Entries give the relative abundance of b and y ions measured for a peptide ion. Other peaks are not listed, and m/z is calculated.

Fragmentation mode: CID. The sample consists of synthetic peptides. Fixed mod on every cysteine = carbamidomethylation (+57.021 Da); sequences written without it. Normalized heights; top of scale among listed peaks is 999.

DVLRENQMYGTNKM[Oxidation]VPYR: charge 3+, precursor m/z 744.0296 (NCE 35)
215.103=17 b2
307.169=5 b5^2
328.187=38 b3
338.182=54 y2
341.173=25 y5^2
364.190=84 b6^2
405.221=86 y6^2
428.220=200 b7^2
435.235=817 y3
462.242=108 y7^2
484.288=138 b4
493.740=96 b8^2
512.766=133 y8^2
534.303=606 y4
541.277=286 y9^2
575.271=55 b9^2
603.782=83 b10^2
613.330=266 b5
622.808=368 y10^2
654.306=155 b11^2
681.339=865 y5
688.328=190 y11^2
711.328=525 b12^2
727.373=446 b6
752.358=10 y12^2
775.375=54 b13^2
809.379=416 y13^2
809.434=416 y6
848.893=117 b14^2
855.432=784 b7
873.901=102 y14^2
898.427=340 b15^2
923.477=377 y7
946.953=44 b16^2
986.472=999 b8
1008.493=108 y16^2
1024.524=169 y8
1028.485=164 b17^2
1058.027=3 y17^2
1081.546=550 y9
1149.536=634 b9
1206.557=194 b10
1244.609=187 y10
1307.605=152 b11
1375.650=28 y11
1421.648=118 b12
1549.743=47 b13
1617.751=3 y13

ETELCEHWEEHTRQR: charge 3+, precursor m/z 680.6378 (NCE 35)
230.143=22 y3^2
231.098=17 b2
280.667=6 y4^2
303.178=12 y2
349.196=190 y5^2
360.140=46 b3
413.718=216 y6^2
450.182=7 b7^2
459.279=32 y3
473.224=16 b4
478.239=73 y7^2
571.279=204 y8^2
607.743=65 b9^2
633.255=35 b5
639.808=362 y9^2
672.264=287 b10^2
697.385=10 y5
704.329=415 y10^2
762.297=16 b6
784.345=999 y11^2
791.317=28 b12^2
840.887=563 y12^2
899.356=15 b7
905.408=606 y13^2
933.397=60 b14^2
955.932=57 y14^2
1085.436=29 b8
1141.550=2 y8
1214.478=32 b9
1343.521=13 b10

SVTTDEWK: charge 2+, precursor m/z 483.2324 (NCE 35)
147.113=9 y1
187.108=219 b2
288.155=40 b3
289.134=7 y4^2
333.192=31 y2
389.203=9 b4
390.182=66 y6^2
462.235=16 y3
504.230=6 b5
577.262=30 y4
633.273=22 b6
678.309=86 y5
779.357=999 y6
819.352=22 b7
878.425=2 y7

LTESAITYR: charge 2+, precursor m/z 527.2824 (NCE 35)
175.119=17 y1
215.139=244 b2
276.661=1 y4^2
312.179=3 y5^2
338.182=172 y2
344.182=44 b3
420.217=77 y7^2
431.214=78 b4
439.230=504 y3
470.740=92 y8^2
502.251=234 b5
552.314=719 y4
615.335=171 b6
623.351=255 y5
710.383=482 y6
716.383=56 b7
839.426=999 y7
879.446=15 b8
940.473=109 y8

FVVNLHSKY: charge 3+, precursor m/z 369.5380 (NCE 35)
182.081=12 y1
199.108=2 y3^2
247.144=110 b2
267.637=5 y4^2
310.176=1 y2
324.179=2 y5^2
346.213=3 b3
355.703=3 b6^2
381.201=20 y6^2
397.208=10 y3
399.219=1 b7^2
430.735=999 y7^2
460.255=1 b4
463.266=1 b8^2
480.269=139 y8^2
534.267=8 y4
573.340=1 b5
647.351=8 y5
710.398=1 b6
761.394=5 y6
797.430=1 b7
860.462=1 y7

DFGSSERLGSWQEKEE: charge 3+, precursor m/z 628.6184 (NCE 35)
203.103=4 y3^2
263.103=94 b2
277.103=11 y2
320.124=15 b3
390.170=6 b7^2
405.198=20 y3
407.156=26 b4
424.693=25 y6^2
446.712=7 b8^2
475.222=10 b9^2
494.188=8 b5
518.738=25 b10^2
534.241=56 y4
553.262=31 y9^2
623.231=9 b6
631.312=3 y10^2
662.299=50 y5
675.807=45 b12^2
695.833=53 y11^2
739.350=160 y12^2
740.329=66 b13^2
779.332=16 b7
782.866=55 y13^2
811.376=999 y14^2
848.378=11 y6
868.897=121 b15^2
892.416=12 b8
935.411=14 y7
949.437=11 b9
992.432=9 y8
1036.469=8 b10
1222.549=1 b11
1477.692=1 y12
1479.650=1 b13

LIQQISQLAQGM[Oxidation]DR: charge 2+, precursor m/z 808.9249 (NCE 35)
227.175=1 b2
290.146=47 y2
355.234=71 b3
437.181=67 y3
483.293=112 b4
494.203=699 y4
511.240=7 y9^2
567.782=8 y10^2
596.377=335 b5
622.261=574 y5
631.812=8 y11^2
683.409=118 b6
693.298=665 y6
695.841=330 y12^2
752.383=25 y13^2
811.467=12 b7
924.551=479 b8
934.441=167 y8
995.588=505 b9
1021.473=999 y9
1123.647=517 b10
1134.557=150 y10
1180.668=73 b11
1262.616=124 y11
1327.704=79 b12
1390.674=19 y12
1442.731=26 b13

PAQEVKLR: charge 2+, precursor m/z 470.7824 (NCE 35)
169.097=206 b2
175.119=314 y1
258.187=91 y4^2
288.203=262 y2
297.156=428 b3
327.184=157 b6^2
386.737=563 y6^2
416.298=481 y3
422.256=999 y7^2
426.198=452 b4
515.366=599 y4
525.267=186 b5
644.409=694 y5
653.362=61 b6
766.446=168 b7
772.468=723 y6
843.505=267 y7